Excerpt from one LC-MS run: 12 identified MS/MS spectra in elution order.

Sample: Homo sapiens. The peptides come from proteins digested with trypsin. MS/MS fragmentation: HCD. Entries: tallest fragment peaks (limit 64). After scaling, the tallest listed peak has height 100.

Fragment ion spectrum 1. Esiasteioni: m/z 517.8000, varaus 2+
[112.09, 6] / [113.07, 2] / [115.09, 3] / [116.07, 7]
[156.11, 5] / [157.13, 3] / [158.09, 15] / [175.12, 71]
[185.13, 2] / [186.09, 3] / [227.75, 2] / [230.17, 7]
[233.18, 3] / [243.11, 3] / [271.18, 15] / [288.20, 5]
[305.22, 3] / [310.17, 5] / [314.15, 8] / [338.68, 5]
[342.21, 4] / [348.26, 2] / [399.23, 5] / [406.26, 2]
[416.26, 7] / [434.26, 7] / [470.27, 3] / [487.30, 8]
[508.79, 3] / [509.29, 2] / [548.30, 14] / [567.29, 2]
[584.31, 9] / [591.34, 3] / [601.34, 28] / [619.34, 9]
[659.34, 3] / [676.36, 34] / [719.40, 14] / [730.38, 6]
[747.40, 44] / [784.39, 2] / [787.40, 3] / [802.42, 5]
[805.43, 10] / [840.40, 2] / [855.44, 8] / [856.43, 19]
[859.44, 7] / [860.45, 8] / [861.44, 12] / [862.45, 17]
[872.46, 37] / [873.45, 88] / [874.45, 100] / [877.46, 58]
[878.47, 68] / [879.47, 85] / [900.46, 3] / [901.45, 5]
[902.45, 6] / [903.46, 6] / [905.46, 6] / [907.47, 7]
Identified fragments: 175.12 y1 +R | 288.20 y2 +L | 416.26 y4 +GA | 487.30 y5 +A | 601.34 y6 +N | 434.26 b1 +[TMTpro]-E | 548.30 b2 +N | 619.34 b3 +A | 676.36 b4 +G | 747.40 b5 +A | 158.09 y1-NH3 | 271.18 y2-NH3 | 342.21 y3-NH3 | 399.23 y4-NH3 | 470.27 y5-NH3 | 584.31 y6-NH3 | 659.34 b4-NH3 | 730.38 b5-NH3 | 406.26 a1 | 591.34 a3 | 719.40 a5 | 508.79 parent-H2O²⁺ | 509.29 parent-NH3²⁺ | 243.11 internal NAG | 314.15 internal NAGA | 112.09 R-NH3 immonium | 305.22 tag ion
Candidate sequences:
#1 [TMTpro]-ENAGALR - 99%
PTMs: a TMTpro tag on the N-terminus
Protein match: RNA-binding protein 14 (RBM14, Q96PK6)
Order not fixed by the main ion series: none

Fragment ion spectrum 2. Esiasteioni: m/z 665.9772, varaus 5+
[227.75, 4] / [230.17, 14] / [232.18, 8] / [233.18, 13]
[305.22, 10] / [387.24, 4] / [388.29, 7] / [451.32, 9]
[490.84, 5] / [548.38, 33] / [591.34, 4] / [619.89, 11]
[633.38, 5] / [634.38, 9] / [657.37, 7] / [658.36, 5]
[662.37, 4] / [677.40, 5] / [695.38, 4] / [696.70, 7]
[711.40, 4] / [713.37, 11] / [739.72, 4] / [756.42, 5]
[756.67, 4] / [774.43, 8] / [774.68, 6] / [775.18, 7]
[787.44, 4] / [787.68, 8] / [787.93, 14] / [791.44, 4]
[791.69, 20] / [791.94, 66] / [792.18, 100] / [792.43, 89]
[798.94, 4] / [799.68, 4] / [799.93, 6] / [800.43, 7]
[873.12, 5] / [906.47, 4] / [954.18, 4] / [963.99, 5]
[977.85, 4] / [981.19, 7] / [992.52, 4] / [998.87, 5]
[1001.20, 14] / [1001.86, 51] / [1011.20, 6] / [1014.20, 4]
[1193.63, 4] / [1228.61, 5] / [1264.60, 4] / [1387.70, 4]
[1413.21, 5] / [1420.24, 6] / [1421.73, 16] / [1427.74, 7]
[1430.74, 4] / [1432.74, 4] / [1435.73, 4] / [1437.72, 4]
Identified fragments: 451.32 y1 +K[TMTpro] | 548.38 y2 +P | 490.84 y3²⁺ +K[TMTpro] | 619.89 y5²⁺ +EE | 677.40 y6²⁺ +D | 634.38 y8³⁺ +K[TMTpro]D | 591.34 b5²⁺ | 713.37 b7²⁺ +ED | 658.36 b9³⁺ +K[TMTpro]D | 696.70 b10³⁺ +D | 739.72 b11³⁺ +E | 1193.63 y12-NH3²⁺ | 662.37 parent-H2O⁵⁺ | 305.22 tag ion
Candidate sequences:
#1 [TMTpro]-GEK[TMTpro]EEEDK[TMTpro]DDEEK[TMTpro]PK[TMTpro] - 99%
PTMs: a TMTpro tag on the N-terminus, a TMTpro tag on K3, a TMTpro tag on K8, a TMTpro tag on K13 and a TMTpro tag on K15
Order not fixed by the main ion series: G1-E5, E6-D7, K8-D9

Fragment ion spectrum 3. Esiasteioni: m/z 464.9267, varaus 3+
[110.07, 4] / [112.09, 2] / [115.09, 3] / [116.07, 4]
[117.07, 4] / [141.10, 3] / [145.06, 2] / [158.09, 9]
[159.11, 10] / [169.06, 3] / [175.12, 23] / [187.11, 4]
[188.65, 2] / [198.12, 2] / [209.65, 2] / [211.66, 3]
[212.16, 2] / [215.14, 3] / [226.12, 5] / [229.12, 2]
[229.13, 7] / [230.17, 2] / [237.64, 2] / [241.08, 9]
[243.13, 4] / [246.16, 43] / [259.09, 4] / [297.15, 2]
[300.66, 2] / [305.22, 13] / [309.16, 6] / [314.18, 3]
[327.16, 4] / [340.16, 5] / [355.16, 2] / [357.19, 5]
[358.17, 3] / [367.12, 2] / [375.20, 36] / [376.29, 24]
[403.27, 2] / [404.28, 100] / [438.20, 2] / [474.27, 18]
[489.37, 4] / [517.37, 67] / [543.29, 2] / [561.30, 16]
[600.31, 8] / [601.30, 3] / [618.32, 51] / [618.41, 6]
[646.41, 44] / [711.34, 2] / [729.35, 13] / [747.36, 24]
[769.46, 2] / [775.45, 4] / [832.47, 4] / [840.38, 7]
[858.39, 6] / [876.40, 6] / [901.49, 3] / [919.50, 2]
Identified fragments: 175.12 y1 +R | 246.16 y2 +A | 375.20 y3 +E | 474.27 y4 +V | 237.64 y4²⁺ | 561.30 y5 +S | 618.32 y6 +G | 747.36 y7 +E | 876.40 y8 +E | 404.28 b1 +[TMTpro]-V | 517.37 b2 +L | 646.41 b3 +E | 775.45 b4 +E | 832.47 b5 +G | 919.50 b6 +S | 158.09 y1-NH3 | 229.13 y2-NH3 | 357.19 y3-H2O | 358.17 y3-NH3 | 543.29 y5-H2O | 600.31 y6-H2O | 300.66 y6-H2O²⁺ | 729.35 y7-H2O | 858.39 y8-H2O | 901.49 b6-H2O | 376.29 a1 | 489.37 a2 | 618.41 a3 | 117.07 internal GS-CO | 145.06 internal GS | 159.11 internal SV-CO | 187.11 internal SV | 215.14 internal LE-CO | 229.12 internal VE | 241.08 internal EE-H2O | 243.13 internal LE | 259.09 internal EE | 112.09 R-NH3 immonium | 305.22 tag ion
Candidate sequences:
#1 [TMTpro]-VLEEGSVEAR - 99%
PTMs: a TMTpro tag on the N-terminus
Protein match: Coiled-coil domain-containing protein 124 (CCDC124, Q96CT7)
Order not fixed by the main ion series: none

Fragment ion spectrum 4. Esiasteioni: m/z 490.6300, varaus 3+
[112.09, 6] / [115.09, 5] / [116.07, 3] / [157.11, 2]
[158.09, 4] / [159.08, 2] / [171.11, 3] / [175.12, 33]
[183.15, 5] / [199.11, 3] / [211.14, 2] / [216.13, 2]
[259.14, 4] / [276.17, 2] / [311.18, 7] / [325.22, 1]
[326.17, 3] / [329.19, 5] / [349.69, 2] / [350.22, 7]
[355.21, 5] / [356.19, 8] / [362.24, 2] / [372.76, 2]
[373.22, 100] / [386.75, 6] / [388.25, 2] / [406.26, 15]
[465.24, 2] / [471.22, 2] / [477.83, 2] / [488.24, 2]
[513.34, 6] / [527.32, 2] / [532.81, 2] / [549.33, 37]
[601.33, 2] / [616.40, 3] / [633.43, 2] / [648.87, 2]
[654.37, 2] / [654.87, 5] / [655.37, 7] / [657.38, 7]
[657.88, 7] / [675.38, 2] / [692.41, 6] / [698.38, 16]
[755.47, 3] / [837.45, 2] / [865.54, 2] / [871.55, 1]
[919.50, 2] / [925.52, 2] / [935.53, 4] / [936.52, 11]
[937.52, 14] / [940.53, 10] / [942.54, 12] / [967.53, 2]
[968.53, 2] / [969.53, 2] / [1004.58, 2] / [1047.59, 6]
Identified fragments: 175.12 y1 +R | 276.17 y2 +T | 373.22 y3 +P | 488.24 y4 +D | 601.33 y5 +L | 698.38 y6 +P | 349.69 y6²⁺ | 532.81 y9²⁺ +PLR | 406.26 b1 +[TMTpro]-T | 616.40 b3 +PL | 386.75 b4²⁺ +R | 549.33 b7²⁺ +PLD | 157.11 y1-H2O | 158.09 y1-NH3 | 259.14 y2-NH3 | 355.21 y3-H2O | 356.19 y3-NH3 | 471.22 y4-NH3 | 837.45 y7-NH3 | 1047.59 y9-NH3 | 755.47 b4-NH3 | 171.11 internal PT-CO | 183.15 internal PL-CO | 199.11 internal PT | 211.14 internal PL | 326.17 internal PLD | 692.41 internal PLRPLD | 112.09 R-NH3 immonium
Candidate sequences:
#1 [TMTpro]-TPLRPLDPTR - 99%
PTMs: a TMTpro tag on the N-terminus
Protein match: Eukaryotic translation initiation factor 4 gamma 1 (EIF4G1, Q04637)
Order not fixed by the main ion series: P2-L3

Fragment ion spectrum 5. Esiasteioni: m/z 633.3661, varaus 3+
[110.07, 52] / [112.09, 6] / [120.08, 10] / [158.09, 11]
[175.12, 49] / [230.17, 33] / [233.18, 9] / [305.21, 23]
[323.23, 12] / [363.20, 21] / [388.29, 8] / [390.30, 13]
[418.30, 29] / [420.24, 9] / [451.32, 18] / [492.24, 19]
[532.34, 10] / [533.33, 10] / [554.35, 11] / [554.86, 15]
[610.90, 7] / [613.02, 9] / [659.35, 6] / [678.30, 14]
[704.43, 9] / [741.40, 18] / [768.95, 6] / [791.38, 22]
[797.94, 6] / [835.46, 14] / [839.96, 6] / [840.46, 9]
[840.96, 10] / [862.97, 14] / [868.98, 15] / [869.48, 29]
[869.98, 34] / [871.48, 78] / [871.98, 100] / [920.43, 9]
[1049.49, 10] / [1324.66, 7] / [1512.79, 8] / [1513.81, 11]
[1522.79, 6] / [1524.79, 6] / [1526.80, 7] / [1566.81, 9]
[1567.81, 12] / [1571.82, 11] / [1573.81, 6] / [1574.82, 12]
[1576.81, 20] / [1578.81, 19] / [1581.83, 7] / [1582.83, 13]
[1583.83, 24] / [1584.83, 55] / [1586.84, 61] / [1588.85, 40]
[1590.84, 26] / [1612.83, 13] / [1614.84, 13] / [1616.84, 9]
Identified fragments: 175.12 y1 +R | 363.20 y3 +ST | 492.24 y4 +E | 678.30 y6 +GE | 791.38 y7 +L | 920.43 y8 +E | 418.30 b1 +[TMTpro]-I | 554.35 b4²⁺ +K[TMTpro]QE | 610.90 b5²⁺ +L | 158.09 y1-NH3 | 390.30 a1 | 112.09 R-NH3 immonium | 305.21 tag ion | 554.86 b4²⁺ M+1
Candidate sequences:
#1 [TMTpro]-IK[TMTpro]QELGEESTR - 99%
PTMs: a TMTpro tag on the N-terminus and a TMTpro tag on K2
Protein match: Protein PRRC2B (PRRC2B, Q5JSZ5)
Order not fixed by the main ion series: K2-Q3, G6-E7, S9-T10

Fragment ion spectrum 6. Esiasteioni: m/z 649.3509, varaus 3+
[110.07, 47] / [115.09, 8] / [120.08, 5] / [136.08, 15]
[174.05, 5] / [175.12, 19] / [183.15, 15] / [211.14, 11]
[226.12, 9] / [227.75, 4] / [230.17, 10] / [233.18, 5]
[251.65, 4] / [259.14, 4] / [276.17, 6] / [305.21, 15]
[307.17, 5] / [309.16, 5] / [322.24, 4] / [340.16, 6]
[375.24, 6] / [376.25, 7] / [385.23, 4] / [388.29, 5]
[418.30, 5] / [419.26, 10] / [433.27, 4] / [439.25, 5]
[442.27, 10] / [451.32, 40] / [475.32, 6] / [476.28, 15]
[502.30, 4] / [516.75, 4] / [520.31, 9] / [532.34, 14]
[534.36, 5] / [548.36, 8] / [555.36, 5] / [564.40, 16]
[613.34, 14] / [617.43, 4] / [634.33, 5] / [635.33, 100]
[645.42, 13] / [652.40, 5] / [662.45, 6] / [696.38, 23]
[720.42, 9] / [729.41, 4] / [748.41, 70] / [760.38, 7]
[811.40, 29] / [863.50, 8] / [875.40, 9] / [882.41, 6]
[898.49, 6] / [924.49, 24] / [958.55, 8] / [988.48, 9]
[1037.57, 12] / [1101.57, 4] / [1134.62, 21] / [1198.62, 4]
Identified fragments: 175.12 y1 +R | 276.17 y2 +T | 375.24 y3 +V | 476.28 y4 +T | 613.34 y5 +H | 307.17 y5²⁺ | 760.38 y6 +M[Oxidation] | 875.40 y7 +D | 988.48 y8 +L | 1101.57 y9 +L | 1198.62 y10 +P | 419.26 b1 +[TMTpro]-N | 520.31 b2 +T | 635.33 b3 +D | 748.41 b4 +L | 958.55 b6 +PL | 259.14 y2-NH3 | 696.38 y6-CH4SO | 811.40 y7-CH4SO | 924.49 y8-CH4SO | 1037.57 y9-CH4SO | 1134.62 y10-CH4SO | 502.30 b2-H2O | 720.42 a4 | 183.15 internal LP-CO | 211.14 internal LP | 439.25 internal DLPL | 110.07 H immonium | 305.21 tag ion
Candidate sequences:
#1 [TMTpro]-NTDLPLLDM[Oxidation]HTVTR - 99%
PTMs: a TMTpro tag on the N-terminus and oxidation on M9
Protein match: GRIP and coiled-coil domain-containing protein 2 (GCC2, Q8IWJ2)
Order not fixed by the main ion series: none

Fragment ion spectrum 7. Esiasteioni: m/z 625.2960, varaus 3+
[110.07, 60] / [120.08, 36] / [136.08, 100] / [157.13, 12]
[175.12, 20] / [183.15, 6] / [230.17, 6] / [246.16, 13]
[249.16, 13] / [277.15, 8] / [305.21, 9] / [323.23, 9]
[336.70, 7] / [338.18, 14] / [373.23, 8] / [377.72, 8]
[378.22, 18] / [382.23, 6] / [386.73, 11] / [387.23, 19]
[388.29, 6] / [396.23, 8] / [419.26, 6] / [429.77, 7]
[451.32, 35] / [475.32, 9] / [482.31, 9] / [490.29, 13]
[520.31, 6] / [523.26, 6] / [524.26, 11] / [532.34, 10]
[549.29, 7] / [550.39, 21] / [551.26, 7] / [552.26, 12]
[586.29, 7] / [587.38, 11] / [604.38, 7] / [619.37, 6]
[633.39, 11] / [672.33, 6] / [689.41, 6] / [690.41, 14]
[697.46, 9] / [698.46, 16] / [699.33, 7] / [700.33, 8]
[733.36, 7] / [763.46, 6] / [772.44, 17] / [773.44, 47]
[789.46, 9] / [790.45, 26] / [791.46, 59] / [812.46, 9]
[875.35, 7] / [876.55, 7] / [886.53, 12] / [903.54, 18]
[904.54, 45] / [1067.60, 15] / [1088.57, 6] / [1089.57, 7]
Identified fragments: 175.12 y1 +R | 246.16 y2 +A | 586.29 y5 +PDQ | 733.36 y6 +F | 549.29 b2 +[TMTpro]-DE | 120.08 F immonium | 305.21 tag ion
Candidate sequences:
#1 [TMTpro]-DEMAGEGFFPDQAR - 90%
PTMs: a TMTpro tag on the N-terminus
Protein match: Torsin-4A (TOR4A, Q9NXH8)
Order not fixed by the main ion series: D1-E2, M3-F8, P10-Q12

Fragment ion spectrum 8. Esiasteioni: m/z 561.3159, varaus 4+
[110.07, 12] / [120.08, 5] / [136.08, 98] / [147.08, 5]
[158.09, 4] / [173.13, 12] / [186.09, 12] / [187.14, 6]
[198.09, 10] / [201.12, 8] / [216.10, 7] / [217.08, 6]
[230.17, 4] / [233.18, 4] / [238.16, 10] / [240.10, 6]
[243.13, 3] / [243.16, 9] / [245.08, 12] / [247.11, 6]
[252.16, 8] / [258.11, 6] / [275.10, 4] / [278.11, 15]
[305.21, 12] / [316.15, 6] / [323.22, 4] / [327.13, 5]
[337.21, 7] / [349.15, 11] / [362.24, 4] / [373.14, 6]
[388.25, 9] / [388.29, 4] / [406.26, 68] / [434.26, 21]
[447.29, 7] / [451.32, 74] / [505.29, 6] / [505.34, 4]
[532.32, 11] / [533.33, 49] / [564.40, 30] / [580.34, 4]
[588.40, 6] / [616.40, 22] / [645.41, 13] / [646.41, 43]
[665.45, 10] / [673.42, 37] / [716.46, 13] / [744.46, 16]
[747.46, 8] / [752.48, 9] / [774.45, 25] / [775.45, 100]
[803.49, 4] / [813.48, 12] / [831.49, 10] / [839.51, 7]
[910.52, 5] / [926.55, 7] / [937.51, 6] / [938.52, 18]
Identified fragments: 451.32 y1 +K[TMTpro] | 564.40 y2 +L | 665.45 y3 +T | 752.48 y4 +S | 839.51 y5 +S | 926.55 y6 +S | 406.26 b1 +[TMTpro]-T | 616.40 b3 +PL | 673.42 b4 +G | 744.46 b5 +A | 831.49 b6 +S | 813.48 b6-H2O | 588.40 a3 | 716.46 a5 | 803.49 a6 | 198.09 internal GAS-H2O | 216.10 internal GAS | 316.15 internal SLD | 373.14 internal DEQ | 305.21 tag ion
Candidate sequences:
#1 [TMTpro]-TPLGASLDEQSSSTLK[TMTpro] - 99%
PTMs: a TMTpro tag on the N-terminus and a TMTpro tag on K16
Protein match: Protein ITPRID2 (ITPRID2, P28290)
Order not fixed by the main ion series: P2-L3, L7-Q10

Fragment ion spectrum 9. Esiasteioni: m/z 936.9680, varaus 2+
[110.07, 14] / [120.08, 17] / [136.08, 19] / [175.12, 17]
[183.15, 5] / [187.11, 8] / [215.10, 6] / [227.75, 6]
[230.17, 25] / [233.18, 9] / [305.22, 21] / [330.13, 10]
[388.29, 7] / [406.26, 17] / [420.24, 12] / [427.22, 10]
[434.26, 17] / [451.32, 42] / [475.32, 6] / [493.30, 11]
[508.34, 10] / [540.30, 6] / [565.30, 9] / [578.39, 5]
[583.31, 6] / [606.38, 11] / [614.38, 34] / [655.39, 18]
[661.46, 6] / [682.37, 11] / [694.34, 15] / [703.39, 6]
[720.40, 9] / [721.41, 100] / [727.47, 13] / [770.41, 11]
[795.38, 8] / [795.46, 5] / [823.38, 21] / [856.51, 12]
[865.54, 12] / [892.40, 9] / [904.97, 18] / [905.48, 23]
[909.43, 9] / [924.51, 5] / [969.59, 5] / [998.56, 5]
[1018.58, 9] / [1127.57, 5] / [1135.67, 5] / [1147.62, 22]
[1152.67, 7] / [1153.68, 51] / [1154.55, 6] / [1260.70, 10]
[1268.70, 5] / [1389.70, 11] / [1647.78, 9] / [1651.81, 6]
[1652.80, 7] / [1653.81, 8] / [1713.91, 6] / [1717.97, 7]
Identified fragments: 175.12 y1 +R | 420.24 b1 +[TMTpro]-D | 583.31 b2 +Y | 682.37 b3 +V | 795.46 b4 +I | 924.51 b5 +E | 1154.55 b7 +DD | 1127.57 y10-CH4SO | 1389.70 y12-CH4SO | 565.30 b2-H2O | 904.97 parent-CH4SO²⁺ | 136.08 Y immonium | 305.22 tag ion | 905.48 parent-CH4SO²⁺ M+1
Candidate sequences:
#1 [TMTpro]-DYVIEDDVNM[Oxidation]AIR - 90%
PTMs: a TMTpro tag on the N-terminus and oxidation on M10
Protein match: DNA replication licensing factor MCM2 (MCM2, P49736)
Order not fixed by the main ion series: V8-I12
Likely co-fragmented peptide: [TMTpro]-TSLDPSLEIYK[TMTpro] (2+, m/z 937.54): 451.32 y1 | 493.30 b2 | 606.38 b3 | 614.38 y2 | 721.41 b4 | 727.47 y3 | 856.51 y4 | 969.59 y5 | 1018.58 b7 | 1147.62 b8 | 1153.68 y7 | 1260.70 b9 | 1268.70 y8

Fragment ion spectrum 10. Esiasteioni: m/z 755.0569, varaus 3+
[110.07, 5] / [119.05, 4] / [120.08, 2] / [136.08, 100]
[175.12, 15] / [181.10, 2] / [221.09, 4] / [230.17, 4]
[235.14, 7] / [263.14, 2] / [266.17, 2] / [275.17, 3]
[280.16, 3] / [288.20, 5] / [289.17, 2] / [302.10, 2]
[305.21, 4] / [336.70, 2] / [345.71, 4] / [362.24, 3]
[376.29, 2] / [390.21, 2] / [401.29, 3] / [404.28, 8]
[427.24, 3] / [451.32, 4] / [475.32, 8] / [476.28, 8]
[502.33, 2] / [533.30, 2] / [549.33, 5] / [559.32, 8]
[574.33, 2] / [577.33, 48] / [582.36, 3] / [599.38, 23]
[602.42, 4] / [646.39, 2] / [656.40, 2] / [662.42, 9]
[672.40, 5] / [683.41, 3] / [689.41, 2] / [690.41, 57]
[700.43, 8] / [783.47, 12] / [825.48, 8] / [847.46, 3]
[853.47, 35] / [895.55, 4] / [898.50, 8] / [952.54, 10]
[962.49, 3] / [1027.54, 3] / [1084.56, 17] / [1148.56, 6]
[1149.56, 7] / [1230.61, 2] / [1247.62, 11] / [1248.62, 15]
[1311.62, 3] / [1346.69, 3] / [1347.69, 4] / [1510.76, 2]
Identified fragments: 175.12 y1 +R | 288.20 y2 +L | 401.29 y3 +L | 502.33 y4 +T | 599.38 y5 +P | 700.43 y6 +T | 962.49 y8 +DM[Oxidation] | 1148.56 y10 +GE | 1311.62 y11 +Y | 362.24 b1 +[TMTpro]-G | 476.28 b2 +N | 577.33 b3 +T | 690.41 b4 +L | 853.47 b5 +Y | 952.54 b6 +V | 582.36 y5-NH3 | 683.41 y6-NH3 | 783.47 y7-CH4SO | 898.50 y8-CH4SO | 1027.54 y9-CH4SO | 1084.56 y10-CH4SO | 1247.62 y11-CH4SO | 1346.69 y12-CH4SO | 559.32 b3-H2O | 672.40 b4-H2O | 549.33 a3 | 662.42 a4 | 825.48 a5 | 221.09 internal YG | 235.14 internal YV-CO | 263.14 internal YV | 302.10 internal GED | 136.08 Y immonium | 305.21 tag ion | 1149.56 y10 M+1 | 1248.62 y11-CH4SO M+1
Candidate sequences:
#1 [TMTpro]-GNTLYVYGEDM[Oxidation]TPTLLR - 99%
PTMs: a TMTpro tag on the N-terminus and oxidation on M11
Protein match: Negative elongation factor E (NELFE, P18615)
Order not fixed by the main ion series: G8-E9, D10-M11

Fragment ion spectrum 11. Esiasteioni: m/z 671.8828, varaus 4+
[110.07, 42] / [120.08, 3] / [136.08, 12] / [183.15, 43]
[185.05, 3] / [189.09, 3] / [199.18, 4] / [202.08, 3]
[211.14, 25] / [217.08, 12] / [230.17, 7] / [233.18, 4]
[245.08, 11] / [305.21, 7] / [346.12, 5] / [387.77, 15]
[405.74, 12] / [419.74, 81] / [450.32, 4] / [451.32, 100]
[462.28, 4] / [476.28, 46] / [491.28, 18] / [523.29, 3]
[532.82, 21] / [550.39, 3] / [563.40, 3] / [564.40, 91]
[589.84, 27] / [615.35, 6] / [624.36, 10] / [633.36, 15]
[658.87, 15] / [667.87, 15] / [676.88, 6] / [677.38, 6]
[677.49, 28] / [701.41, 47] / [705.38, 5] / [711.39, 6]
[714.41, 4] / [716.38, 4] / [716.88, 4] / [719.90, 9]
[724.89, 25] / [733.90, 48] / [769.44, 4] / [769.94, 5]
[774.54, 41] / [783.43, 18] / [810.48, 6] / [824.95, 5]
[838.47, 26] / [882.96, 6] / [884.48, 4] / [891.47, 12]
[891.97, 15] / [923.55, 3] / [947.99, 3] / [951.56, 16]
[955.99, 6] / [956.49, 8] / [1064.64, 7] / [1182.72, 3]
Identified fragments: 451.32 y1 +K[TMTpro] | 564.40 y2 +L | 677.49 y3 +L | 774.54 y4 +P | 387.77 y4²⁺ | 491.28 b2 +[TMTpro]-GE | 701.41 b4 +PL | 838.47 b5 +H | 419.74 b5²⁺ | 951.56 b6 +I | 476.28 b6²⁺ | 1064.64 b7 +I | 532.82 b7²⁺ | 589.84 b8²⁺ +N | 633.36 b9²⁺ +S | 676.88 b10²⁺ +S | 733.90 b11²⁺ +N | 783.43 b12²⁺ +V | 891.47 b14²⁺ +TD | 955.99 b15²⁺ +E | 624.36 b9-H2O²⁺ | 667.87 b10-H2O²⁺ | 724.89 b11-H2O²⁺ | 824.95 b13-H2O²⁺ | 882.96 b14-NH3²⁺ | 810.48 a5 | 183.15 internal PL-CO | 189.09 internal TD-CO | 202.08 internal NS | 211.14 internal PL | 217.08 internal TD | 245.08 internal DE | 346.12 internal TDE | 110.07 H immonium | 305.21 tag ion | 677.38 b10²⁺ M+1 | 891.97 b14²⁺ M+1 | 956.49 b15²⁺ M+1
Candidate sequences:
#1 [TMTpro]-GEPLHIINSSNVTDEPLLK[TMTpro] - 99%
PTMs: a TMTpro tag on the N-terminus and a TMTpro tag on K19
Protein match: Intermembrane lipid transfer protein VPS13C (VPS13C, Q709C8)
Order not fixed by the main ion series: G1-E2, P3-L4, T13-D14

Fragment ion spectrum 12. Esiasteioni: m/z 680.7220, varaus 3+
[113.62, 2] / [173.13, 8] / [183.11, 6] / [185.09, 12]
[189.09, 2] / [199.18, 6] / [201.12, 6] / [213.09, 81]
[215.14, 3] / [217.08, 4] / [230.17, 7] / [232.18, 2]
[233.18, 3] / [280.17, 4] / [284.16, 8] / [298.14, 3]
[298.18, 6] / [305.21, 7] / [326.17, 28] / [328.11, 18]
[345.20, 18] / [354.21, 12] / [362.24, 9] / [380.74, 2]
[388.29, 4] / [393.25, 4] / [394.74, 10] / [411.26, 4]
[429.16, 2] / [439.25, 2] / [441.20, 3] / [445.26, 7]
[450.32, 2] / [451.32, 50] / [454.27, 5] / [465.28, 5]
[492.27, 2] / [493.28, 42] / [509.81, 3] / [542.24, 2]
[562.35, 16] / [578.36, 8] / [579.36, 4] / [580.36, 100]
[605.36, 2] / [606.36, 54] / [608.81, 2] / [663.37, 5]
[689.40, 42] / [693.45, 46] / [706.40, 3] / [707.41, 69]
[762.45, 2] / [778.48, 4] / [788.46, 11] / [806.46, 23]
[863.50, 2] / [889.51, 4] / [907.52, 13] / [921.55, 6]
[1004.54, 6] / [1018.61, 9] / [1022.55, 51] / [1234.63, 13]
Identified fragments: 451.32 y1 +K[TMTpro] | 580.36 y2 +E | 693.45 y3 +I | 921.55 y5 +DL | 1018.61 y6 +P | 509.81 y6²⁺ | 362.24 b1 +[TMTpro]-G | 493.28 b2 +M | 606.36 b3 +I | 707.41 b4 +T | 907.52 b6 +VT | 1022.55 b7 +D | 1234.63 b9 +PD | 562.35 y2-H2O | 689.40 b4-H2O | 788.46 b5-H2O | 889.51 b6-H2O | 1004.54 b7-H2O | 465.28 a2 | 578.36 a3 | 173.13 internal TV-CO | 183.11 internal TV-H2O | 185.09 internal DP-CO | 189.09 internal TD-CO | 201.12 internal TV | 213.09 internal DP | 215.14 internal IT | 217.08 internal TD | 326.17 internal PDL | 328.11 internal DPD | 429.16 internal TDPD | 439.25 internal PDLI | 441.20 internal DPDL | 305.21 tag ion
Candidate sequences:
#1 [TMTpro]-GMITVTDPDLIEK[TMTpro] - 99%
PTMs: a TMTpro tag on the N-terminus and a TMTpro tag on K13
Protein match: Ubiquitin-like modifier-activating enzyme 6 (UBA6, A0AVT1)
Order not fixed by the main ion series: V5-T6